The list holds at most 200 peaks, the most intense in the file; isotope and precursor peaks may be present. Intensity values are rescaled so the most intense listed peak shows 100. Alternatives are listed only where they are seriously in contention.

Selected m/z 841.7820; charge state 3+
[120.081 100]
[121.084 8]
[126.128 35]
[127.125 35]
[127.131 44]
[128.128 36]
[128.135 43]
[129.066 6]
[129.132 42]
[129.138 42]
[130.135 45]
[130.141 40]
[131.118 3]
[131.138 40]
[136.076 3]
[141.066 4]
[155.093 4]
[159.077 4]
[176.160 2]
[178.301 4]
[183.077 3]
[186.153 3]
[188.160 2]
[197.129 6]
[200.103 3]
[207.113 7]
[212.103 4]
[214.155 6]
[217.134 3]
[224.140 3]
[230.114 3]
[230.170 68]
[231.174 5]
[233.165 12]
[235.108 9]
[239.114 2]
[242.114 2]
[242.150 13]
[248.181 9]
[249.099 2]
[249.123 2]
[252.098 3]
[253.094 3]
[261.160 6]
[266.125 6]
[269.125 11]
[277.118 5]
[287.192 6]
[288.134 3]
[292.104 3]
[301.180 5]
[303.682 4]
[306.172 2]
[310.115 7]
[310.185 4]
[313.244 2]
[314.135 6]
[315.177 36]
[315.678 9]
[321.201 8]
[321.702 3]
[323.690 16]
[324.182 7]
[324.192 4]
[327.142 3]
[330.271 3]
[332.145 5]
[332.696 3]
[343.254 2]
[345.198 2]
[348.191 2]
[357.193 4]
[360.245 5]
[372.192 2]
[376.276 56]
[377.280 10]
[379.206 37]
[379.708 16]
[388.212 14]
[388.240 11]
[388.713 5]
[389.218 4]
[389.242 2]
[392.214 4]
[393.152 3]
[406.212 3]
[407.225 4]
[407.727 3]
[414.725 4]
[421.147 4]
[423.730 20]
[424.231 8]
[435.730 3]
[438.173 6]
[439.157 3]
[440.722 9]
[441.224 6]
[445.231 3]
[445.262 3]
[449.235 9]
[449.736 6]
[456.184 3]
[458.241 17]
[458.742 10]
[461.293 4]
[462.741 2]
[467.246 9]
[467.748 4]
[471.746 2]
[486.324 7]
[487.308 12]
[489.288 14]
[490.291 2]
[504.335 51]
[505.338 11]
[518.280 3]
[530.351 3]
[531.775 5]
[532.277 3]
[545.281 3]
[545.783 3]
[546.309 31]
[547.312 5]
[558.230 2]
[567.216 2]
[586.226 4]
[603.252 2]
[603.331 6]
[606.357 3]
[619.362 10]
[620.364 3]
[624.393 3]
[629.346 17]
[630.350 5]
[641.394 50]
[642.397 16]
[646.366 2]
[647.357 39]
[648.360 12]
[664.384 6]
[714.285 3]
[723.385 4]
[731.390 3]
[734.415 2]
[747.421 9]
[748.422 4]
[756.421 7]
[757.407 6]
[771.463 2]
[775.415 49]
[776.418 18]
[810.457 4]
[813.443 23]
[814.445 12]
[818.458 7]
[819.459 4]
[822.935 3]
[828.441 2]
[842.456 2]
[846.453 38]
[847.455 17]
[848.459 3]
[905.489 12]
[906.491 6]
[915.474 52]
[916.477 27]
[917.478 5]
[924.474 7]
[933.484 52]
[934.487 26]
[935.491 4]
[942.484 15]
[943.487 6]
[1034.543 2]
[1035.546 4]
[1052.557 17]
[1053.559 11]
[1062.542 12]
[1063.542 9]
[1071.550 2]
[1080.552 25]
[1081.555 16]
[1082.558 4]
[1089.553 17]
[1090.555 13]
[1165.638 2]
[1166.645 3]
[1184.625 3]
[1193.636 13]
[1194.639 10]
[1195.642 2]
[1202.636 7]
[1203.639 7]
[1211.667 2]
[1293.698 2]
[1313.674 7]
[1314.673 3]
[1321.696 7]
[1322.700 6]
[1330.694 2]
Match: [+229.1629]-GTTGTQASFLQLFEGDHQK[+229.1629] (confidence 0.99)
Modifications: a TMT 6/10/11-plex tag on the N-terminus and a TMT 6/10/11-plex tag on K19
Calculated mass: 2522.3171 Da
Error: +2.8 ppm
Backbone bonds with an ion: 18 of 18
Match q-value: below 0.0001
Source protein: Adenylosuccinate lyase (Adsl, P54822)
Protein positions: 200-218
Organism: Mus musculus
Order not shown by the fragments: none
Explained peaks:
- immonium F, 120.081
- whole tag, 230.170
- y1, 376.276
- b8-H2O, 915.474
- b8, 933.484
- y2, 504.335
- y3, 641.394
- b6, 775.415
- reporter, 130.135
- reporter, 127.131
- reporter, 128.135
- reporter, 129.138
- reporter, 129.132
- reporter, 130.141
- reporter, 131.138
- b5, 647.357
- b7, 846.453
- reporter, 128.128
- reporter, 126.128
- reporter, 127.125
- b4, 546.309
- b8-H2O 13C, 916.477
- b8 13C, 934.487
- b9, 1080.552
- y5, 813.443
- b6 13C, 776.418
- b5-H2O, 629.346
- a9, 1052.557
- y7, 1089.553
- b7 13C, 847.455
- y3 13C, 642.397
- b9 13C, 1081.555
- y6, 942.484
- b3, 489.288
- LQ internal, 242.150
- b10, 1193.636
- y7 13C, 1090.555
- a8, 905.489
- FL-CO internal, 233.165
- b5 13C, 648.360
- b9-H2O, 1062.542
- y5 13C, 814.445
- y2-NH3, 487.308
- y2 13C, 505.338
- a9 13C, 1053.559
- b2, 388.240
- a5, 619.362
- b10 13C, 1194.639
- y1 13C, 377.280
- a6, 747.421
- b9-H2O 13C, 1063.542
- SF internal, 235.108
- immonium F 13C, 121.084
- y3²⁺, 321.201
- y2-H2O, 486.324
- y6-H2O, 924.474
- b11, 1321.696
- y8 13C, 1203.639
- y8, 1202.636
- a7, 818.458
- GDH internal, 310.115
- y4, 756.421
- SF-CO internal, 207.113
- y9-NH3, 1313.674
- LQ-CO internal, 214.155
- HQ internal, 266.125
- b1, 287.192
- y6 13C, 943.487
- FL internal, 261.160
- b11 13C, 1322.700
- GDHQ internal, 438.173
- a8 13C, 906.491
- b6-H2O, 757.407
- b5-H2O 13C, 630.350
- a2, 360.245
- FE internal, 277.118
- whole tag 13C, 231.174
- b4 13C, 547.312
- b8-H2O 13C2, 917.478
- TQ-H2O internal, 212.103
- FLQ internal, 389.218
- TG-H2O internal, 141.066
- b8 13C2, 935.491
- b9 13C2, 1082.558
- y5²⁺, 407.225
- a6 13C, 748.422
- a7 13C, 819.459
- TG internal, 159.077
- a3, 461.293
- DH internal, 253.094
- TQ internal, 230.114
- y9-NH3 13C, 1314.673
- y8-H2O, 1184.625
- y7²⁺, 545.281
- b7 13C2, 848.459
- y5²⁺ 13C, 407.727
- a5 13C, 620.364
- y7²⁺ 13C, 545.783
- EGDH internal, 439.157
- a10 13C, 1166.645
- QA internal, 200.103
- y3²⁺ 13C, 321.702
- y6-H2O²⁺, 462.741
- y6²⁺, 471.746
- a10, 1165.638
- b10 13C2, 1195.642
- SFL internal, 348.191
- y7-H2O, 1071.550
- y9, 1330.694
- b7-H2O, 828.441
- a11, 1293.698
- b3 13C, 490.291
- b2 13C, 389.242
- FE-CO internal, 249.123

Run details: organism=Mus musculus. Triton X-100 insoluble spinal cord fraction, EasyPep trypsin/Lys-C digestion, TMT labelling, pooled, high-pH reversed-phase fractionation into 8 fractions, 135 min nanoLC gradient, Orbitrap Fusion Lumos, MS2 at 50k resolution. Experimental condition: material: spinal cord, Triton X-100 insoluble fraction; extract: 0.5% Triton X-100 insoluble fraction. Protease for the digest: trypsin. Analysis was carried out on Orbitrap Fusion Lumos.